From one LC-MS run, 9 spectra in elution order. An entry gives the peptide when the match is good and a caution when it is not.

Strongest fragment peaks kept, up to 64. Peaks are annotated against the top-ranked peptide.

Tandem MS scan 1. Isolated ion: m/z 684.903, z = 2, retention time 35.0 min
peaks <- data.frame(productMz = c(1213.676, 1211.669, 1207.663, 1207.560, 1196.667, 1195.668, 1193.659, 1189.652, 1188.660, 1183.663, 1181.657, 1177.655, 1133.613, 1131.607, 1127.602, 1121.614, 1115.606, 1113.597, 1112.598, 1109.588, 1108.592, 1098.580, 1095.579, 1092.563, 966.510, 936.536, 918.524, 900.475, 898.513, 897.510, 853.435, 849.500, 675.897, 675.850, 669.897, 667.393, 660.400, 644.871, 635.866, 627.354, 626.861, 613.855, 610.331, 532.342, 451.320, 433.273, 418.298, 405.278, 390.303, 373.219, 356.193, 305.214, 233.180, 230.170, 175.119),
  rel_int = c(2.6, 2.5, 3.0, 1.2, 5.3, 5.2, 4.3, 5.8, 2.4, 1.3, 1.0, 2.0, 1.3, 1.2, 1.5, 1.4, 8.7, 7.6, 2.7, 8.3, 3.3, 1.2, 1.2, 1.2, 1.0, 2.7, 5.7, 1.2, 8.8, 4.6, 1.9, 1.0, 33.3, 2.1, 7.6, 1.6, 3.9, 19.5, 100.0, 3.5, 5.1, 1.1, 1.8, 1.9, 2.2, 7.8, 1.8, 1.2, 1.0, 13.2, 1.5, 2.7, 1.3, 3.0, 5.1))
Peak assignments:
- 451.320: y1
- 667.393: y3
- 849.500: y5
- 936.536: y6
- 433.273: b1
- 918.524: y6-18
- 900.475: b6-18
- 405.278: a1
- 675.897: prec-18^2
- 305.214: cleaved tag
Matches:
- [+304.2071]-QSS[-18.0106]LSEK[+304.2071], probability 45%
- [+304.2071]-QS[-18.0106]SLSEK[+304.2071], probability 10%
- other, probability 45%

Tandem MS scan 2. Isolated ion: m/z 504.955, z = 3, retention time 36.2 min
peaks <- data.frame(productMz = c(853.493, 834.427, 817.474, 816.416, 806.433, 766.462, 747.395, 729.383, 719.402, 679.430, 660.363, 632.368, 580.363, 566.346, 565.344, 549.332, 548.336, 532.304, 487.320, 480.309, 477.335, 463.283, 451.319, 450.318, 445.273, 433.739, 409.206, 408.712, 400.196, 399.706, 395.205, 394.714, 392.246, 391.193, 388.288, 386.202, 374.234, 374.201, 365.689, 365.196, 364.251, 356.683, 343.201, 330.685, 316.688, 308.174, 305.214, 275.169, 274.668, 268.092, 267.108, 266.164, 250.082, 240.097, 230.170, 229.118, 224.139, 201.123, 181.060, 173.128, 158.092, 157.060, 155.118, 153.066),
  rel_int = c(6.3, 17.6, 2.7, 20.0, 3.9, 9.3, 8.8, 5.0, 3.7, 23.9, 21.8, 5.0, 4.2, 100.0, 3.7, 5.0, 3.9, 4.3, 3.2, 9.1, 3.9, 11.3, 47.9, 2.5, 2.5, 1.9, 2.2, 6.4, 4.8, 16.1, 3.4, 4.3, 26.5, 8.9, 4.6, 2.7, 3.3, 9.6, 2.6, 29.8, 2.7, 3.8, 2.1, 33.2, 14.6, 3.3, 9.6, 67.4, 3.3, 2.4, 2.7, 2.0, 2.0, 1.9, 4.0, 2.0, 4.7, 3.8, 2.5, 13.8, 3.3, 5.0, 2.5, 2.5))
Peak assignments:
- 451.319: y1
- 566.346: y2
- 679.430: y3
- 766.462: y4
- 853.493: y5
- 392.246: b1
- 463.283: b2
- 532.304: b3
- 660.363: b4
- 747.395: b5
- 834.427: b6
- 548.336: y2-18
- 274.668: y2-18^2
- 445.273: b2-18
- 729.383: b5-18
- 816.416: b6-18
- 364.251: a1
- 632.368: a4
- 719.402: a5
- 806.433: a6
- 173.128: int(SL-28)
- 201.123: int(SL)
- 229.118: int(LD)
- 305.214: cleaved tag
Matches:
- [+304.2071]-SAS[-18.0106]QSSLDK[+304.2071], probability 85%
- other, probability 15%
Formula: C52[13C]14H111N13[15N]4O22 | Cleavages seen: 8 of 8 | Source protein: C-Jun-amino-terminal kinase-interacting protein 4 (SPAG9, O60271)

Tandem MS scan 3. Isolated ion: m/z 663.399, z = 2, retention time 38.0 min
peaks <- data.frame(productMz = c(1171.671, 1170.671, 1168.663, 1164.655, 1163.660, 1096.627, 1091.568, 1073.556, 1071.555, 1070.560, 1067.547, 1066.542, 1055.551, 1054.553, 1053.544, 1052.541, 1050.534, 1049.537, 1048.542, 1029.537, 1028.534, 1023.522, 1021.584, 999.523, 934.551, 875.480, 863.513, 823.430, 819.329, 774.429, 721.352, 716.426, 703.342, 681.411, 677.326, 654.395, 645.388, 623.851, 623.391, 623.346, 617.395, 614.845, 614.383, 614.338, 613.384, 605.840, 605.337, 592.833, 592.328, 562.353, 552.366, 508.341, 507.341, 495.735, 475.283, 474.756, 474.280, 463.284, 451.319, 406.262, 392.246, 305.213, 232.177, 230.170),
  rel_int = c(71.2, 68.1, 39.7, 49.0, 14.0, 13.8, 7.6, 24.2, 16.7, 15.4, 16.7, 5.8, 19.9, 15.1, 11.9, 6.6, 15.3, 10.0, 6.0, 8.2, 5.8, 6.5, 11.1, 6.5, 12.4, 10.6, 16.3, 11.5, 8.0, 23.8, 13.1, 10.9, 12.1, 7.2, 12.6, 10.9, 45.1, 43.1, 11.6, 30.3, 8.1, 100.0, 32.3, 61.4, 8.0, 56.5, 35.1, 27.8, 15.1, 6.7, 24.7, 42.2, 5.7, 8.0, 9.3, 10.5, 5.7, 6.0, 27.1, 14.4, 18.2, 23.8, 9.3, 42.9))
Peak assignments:
- 451.319: y1
- 552.366: y2
- 681.411: y3
- 863.513: y5
- 934.551: y6
- 392.246: b1
- 463.284: b2
- 645.388: b4
- 774.429: b5
- 875.480: b6
- 617.395: a4
- 654.395: prec-18^2
- 305.213: cleaved tag
Matches:
- [+304.2071]-SAS[-18.0106]LETK[+304.2071], probability 90%
Formula: C46[13C]14H102N10[15N]4O18 | Cleavages seen: 5 of 6 | Source protein: Tight junction protein 1 (TJP1, Q07157)

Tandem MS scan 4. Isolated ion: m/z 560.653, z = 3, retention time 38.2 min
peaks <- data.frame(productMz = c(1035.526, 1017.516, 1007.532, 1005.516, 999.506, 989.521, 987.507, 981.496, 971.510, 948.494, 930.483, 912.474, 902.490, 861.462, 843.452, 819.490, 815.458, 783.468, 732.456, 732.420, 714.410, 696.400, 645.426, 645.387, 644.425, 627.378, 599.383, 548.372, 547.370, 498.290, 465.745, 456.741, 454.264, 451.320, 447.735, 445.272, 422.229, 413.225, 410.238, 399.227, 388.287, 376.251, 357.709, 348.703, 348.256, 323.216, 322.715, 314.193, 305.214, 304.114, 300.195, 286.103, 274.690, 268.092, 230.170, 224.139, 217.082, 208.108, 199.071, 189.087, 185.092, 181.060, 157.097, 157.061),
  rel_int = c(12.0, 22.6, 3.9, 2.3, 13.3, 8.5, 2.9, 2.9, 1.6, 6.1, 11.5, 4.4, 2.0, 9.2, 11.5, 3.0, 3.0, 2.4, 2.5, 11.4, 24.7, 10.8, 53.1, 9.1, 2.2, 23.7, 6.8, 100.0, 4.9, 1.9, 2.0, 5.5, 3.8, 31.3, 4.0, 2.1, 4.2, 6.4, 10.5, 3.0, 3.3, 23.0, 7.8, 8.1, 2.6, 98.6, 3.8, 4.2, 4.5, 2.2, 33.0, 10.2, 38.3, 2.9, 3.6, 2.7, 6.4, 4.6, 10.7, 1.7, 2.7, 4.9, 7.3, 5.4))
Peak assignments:
- 451.320: y1
- 548.372: y2
- 274.690: y2^2
- 645.426: y3
- 323.216: y3^2
- 732.456: y4
- 819.490: y5
- 376.251: b1
- 445.272: b2
- 645.387: b4
- 732.420: b5
- 861.462: b6
- 948.494: b7
- 1035.526: b8
- 627.378: b4-18
- 714.410: b5-18
- 843.452: b6-18
- 930.483: b7-18
- 1017.516: b8-18
- 348.256: a1
- 1007.532: a8
- 157.061: int(S[-18.0106]S)
- 157.097: int(SP-28)
- 185.092: int(SP)
- 189.087: int(SE-28)
- 199.071: int(SE-18)
- 217.082: int(SE)
- 286.103: int(SES-18)
- 304.114: int(SES)
- 305.214: cleaved tag
Matches:
- [+304.2071]-AS[-18.0106]SLSESSPPK[+304.2071], probability 60%
- [+304.2071]-ASS[-18.0106]LSESSPPK[+304.2071], probability 30%
Source protein: LIM domain and actin-binding protein 1 (LIMA1, Q9UHB6)

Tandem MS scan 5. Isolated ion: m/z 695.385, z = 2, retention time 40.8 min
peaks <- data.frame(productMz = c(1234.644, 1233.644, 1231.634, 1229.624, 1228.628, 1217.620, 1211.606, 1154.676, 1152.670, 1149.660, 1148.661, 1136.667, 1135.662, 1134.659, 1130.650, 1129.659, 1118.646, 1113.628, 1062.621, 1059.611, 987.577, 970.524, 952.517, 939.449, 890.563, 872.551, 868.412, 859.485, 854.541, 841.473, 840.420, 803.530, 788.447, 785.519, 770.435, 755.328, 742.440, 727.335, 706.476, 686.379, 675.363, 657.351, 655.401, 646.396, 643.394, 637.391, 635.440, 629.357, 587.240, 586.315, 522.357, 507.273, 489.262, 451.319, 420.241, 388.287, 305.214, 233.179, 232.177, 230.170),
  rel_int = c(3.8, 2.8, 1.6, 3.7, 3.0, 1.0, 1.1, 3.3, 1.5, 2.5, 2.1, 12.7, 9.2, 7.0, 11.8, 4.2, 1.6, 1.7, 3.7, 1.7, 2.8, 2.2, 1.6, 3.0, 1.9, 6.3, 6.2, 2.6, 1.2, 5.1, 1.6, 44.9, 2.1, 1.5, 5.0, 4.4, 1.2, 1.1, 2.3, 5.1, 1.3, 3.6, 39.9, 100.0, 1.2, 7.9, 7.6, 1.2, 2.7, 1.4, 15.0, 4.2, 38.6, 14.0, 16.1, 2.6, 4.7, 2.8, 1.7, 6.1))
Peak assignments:
- 451.319: y1
- 522.357: y2
- 635.440: y3
- 706.476: y4
- 803.530: y5
- 970.524: y6
- 420.241: b1
- 587.240: b2
- 755.328: b4
- 868.412: b5
- 939.449: b6
- 872.551: y6-98
- 952.517: y6-18
- 489.262: b2-98
- 586.315: b3-98
- 657.351: b4-98
- 770.435: b5-98
- 841.473: b6-98
- 727.335: a4
- 840.420: a5
- 646.396: prec-98^2
- 686.379: prec-18^2
- 305.214: cleaved tag
Matches:
- [+304.2071]-DS[+79.9663]PALAK[+304.2071], probability 99%
Formula: C46[13C]14H103N10[15N]4O20P | Cleavages seen: 6 of 6 | Source protein: Stromal interaction molecule 1 (STIM1, Q13586)

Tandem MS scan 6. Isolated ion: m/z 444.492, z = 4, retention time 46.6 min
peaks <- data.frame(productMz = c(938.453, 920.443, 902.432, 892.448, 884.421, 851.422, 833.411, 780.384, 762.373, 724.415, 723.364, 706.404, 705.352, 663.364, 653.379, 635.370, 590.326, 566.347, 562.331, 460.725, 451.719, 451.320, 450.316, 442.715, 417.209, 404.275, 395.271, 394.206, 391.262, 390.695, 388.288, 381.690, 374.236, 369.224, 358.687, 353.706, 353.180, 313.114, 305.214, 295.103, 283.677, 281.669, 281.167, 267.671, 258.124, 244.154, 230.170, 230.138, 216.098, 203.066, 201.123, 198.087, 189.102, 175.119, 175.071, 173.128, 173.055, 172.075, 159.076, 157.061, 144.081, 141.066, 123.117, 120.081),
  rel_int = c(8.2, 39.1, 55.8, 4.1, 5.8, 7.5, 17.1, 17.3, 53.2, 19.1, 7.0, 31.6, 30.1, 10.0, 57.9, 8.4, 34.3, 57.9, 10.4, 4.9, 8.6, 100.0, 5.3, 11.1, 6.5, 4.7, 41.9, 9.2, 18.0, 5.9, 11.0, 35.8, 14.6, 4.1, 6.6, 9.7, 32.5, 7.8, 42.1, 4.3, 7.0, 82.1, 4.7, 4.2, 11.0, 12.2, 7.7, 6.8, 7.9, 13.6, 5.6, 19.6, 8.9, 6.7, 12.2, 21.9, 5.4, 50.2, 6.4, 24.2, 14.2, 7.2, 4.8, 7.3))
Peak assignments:
- 451.320: y1
- 566.347: y2
- 283.677: y2^2
- 653.379: y3
- 724.415: y4
- 374.236: b1
- 723.364: b4
- 780.384: b5
- 851.422: b6
- 938.453: b7
- 635.370: y3-18
- 706.404: y4-18
- 353.706: y4-18^2
- 590.326: b3-18
- 705.352: b4-18
- 762.373: b5-18
- 833.411: b6-18
- 920.443: b7-18
- 141.066: int(AS-18)
- 159.076: int(AS)
- 173.055: int(DG)
- 173.128: int(SL-28)
- 175.071: int(SD-28)
- 198.087: int(GAS-18)
- 201.123: int(SL)
- 203.066: int(SD)
- 216.098: int(GAS)
- 120.081: imm F
- 305.214: cleaved tag
Matches:
- [+304.2071]-S[-18.0106]SFDGASLASDK[+304.2071], probability 80%
- [+304.2071]-SS[-18.0106]FDGASLASDK[+304.2071], probability 10%
Source protein: GRAM domain-containing protein 2B (GRAMD2B, Q96HH9)

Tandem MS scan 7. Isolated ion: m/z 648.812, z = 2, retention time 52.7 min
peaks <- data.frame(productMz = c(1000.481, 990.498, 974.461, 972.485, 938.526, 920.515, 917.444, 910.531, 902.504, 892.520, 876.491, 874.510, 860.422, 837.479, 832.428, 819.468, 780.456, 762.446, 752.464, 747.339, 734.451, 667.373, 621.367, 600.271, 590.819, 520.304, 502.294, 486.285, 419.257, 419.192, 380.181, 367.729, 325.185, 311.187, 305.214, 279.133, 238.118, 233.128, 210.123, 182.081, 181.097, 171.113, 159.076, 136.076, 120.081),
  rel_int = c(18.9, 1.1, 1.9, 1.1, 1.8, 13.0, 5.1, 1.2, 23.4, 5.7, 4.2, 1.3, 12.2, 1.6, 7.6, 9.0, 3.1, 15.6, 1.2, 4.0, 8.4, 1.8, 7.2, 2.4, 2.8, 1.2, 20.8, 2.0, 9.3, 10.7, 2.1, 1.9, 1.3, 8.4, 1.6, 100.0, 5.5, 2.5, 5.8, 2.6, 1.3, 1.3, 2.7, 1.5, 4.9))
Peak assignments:
- 182.081: y1
- 279.133: y2
- 380.181: y3
- 419.257: b1
- 600.271: b2
- 747.339: b3
- 860.422: b4
- 917.444: b5
- 419.192: y4-18
- 502.294: b2-98
- 762.446: b4-98
- 819.468: b5-98
- 920.515: b6-98
- 1000.481: b6-18
- 832.428: a4
- 159.076: int(GT)
- 171.113: int(IG)
- 120.081: imm F
- 136.076: imm Y
- 305.214: cleaved tag
Matches:
- [+304.2071]-NT[+79.9663]FIGTPY, probability 99%
Formula: C51[13C]7H87N10[15N]2O19P | Cleavages seen: 7 of 7

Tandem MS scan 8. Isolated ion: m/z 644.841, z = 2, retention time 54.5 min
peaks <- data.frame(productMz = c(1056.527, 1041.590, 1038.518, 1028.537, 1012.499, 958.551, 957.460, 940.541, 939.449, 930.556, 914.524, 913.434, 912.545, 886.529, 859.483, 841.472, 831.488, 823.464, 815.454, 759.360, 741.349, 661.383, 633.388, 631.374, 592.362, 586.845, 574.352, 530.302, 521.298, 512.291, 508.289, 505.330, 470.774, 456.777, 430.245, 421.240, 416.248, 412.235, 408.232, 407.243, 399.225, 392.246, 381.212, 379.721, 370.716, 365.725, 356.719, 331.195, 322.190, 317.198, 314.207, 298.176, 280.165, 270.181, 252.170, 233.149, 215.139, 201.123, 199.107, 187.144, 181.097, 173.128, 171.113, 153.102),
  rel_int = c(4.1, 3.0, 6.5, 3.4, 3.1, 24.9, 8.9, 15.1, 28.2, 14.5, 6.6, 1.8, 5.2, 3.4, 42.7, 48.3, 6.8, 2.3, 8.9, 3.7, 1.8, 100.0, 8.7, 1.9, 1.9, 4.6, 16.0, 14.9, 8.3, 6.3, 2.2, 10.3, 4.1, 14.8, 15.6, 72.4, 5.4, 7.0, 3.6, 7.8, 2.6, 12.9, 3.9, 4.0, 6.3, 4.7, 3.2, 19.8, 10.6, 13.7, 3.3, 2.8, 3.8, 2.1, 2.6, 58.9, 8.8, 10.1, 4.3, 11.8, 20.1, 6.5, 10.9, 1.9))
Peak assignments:
- 233.149: y2
- 392.246: b1
- 505.330: b2
- 592.362: b3
- 759.360: b4
- 957.460: b6
- 1056.527: b7
- 215.139: y2-18
- 314.207: y3-18
- 574.352: b3-18
- 661.383: b4-98
- 741.349: b4-18
- 859.483: b6-98
- 939.449: b6-18
- 958.551: b7-98
- 1038.518: b7-18
- 1028.537: a7
- 171.113: int(PT-28)
- 173.128: int(LS-28)
- 181.097: int(PT-18)
- 199.107: int(PT)
- 201.123: int(LS)
- 280.165: int(PTV-18)
- 298.176: int(PTV)
- 399.225: int(PTVT)
Matches:
- [+304.2071]-SLSS[+79.9663]PTVTL, probability 95%
- [+304.2071]-SLS[+79.9663]SPTVTL, probability 5%
Formula: C47[13C]7H95N10[15N]2O21P | Cleavages seen: 6 of 8 | Source protein: E3 ubiquitin-protein ligase NEDD4-like (NEDD4L, Q96PU5)

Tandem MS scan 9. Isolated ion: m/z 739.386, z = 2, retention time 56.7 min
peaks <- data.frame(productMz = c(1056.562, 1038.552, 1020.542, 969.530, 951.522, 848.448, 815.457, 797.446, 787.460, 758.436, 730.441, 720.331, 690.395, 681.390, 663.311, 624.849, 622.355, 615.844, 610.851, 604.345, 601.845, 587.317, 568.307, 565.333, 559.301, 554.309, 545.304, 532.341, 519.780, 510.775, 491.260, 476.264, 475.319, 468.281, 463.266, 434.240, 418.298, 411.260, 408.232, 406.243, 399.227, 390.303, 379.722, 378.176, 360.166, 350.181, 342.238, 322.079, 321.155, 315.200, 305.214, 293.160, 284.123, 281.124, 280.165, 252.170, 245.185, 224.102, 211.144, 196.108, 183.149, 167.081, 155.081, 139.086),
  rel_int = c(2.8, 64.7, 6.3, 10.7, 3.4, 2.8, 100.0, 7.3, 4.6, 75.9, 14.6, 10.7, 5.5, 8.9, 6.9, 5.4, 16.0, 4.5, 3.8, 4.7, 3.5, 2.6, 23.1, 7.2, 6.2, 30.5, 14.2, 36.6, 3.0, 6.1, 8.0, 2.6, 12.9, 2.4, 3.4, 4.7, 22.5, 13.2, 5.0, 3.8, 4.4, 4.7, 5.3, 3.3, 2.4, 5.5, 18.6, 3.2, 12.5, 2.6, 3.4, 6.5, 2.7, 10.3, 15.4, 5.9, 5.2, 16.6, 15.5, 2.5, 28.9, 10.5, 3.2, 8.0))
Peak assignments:
- 245.185: y2
- 342.238: y3
- 663.311: y6
- 720.331: y7
- 418.298: b1
- 475.319: b2
- 532.341: b3
- 758.436: b5
- 815.457: b6
- 969.530: b8
- 411.260: y4-98
- 468.281: y5-98
- 565.333: y6-98
- 622.355: y7-98
- 848.448: y9-98
- 797.446: b6-18
- 951.522: b8-18
- 1038.552: b9-98
- 390.303: a1
- 730.441: a5
- 787.460: a6
- 690.395: prec-98^2
- 155.081: int(GP)
- 183.149: int(PL-28)
- 211.144: int(PL)
- 284.123: int(GPE)
- 322.079: int(PGS[+79.9663])
- 305.214: cleaved tag
Matches:
- [+304.2071]-LGGPEGPGS[+79.9663]PLL, probability 99%
Formula: C57[13C]7H106N13[15N]2O22P | Cleavages seen: 8 of 11 | Source protein: INO80 complex subunit B (INO80B, Q9C086)

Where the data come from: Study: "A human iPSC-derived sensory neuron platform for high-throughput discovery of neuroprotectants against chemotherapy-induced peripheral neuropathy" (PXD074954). The sample analysed here came from Homo sapiens. Experimental condition: run type: fraction series; extract: Fe-NTA phosphopeptide enrichment; fraction: 16. The peptides come from proteins digested with trypsin. Recorded with HCD fragmentation (instrument: Orbitrap Ascend).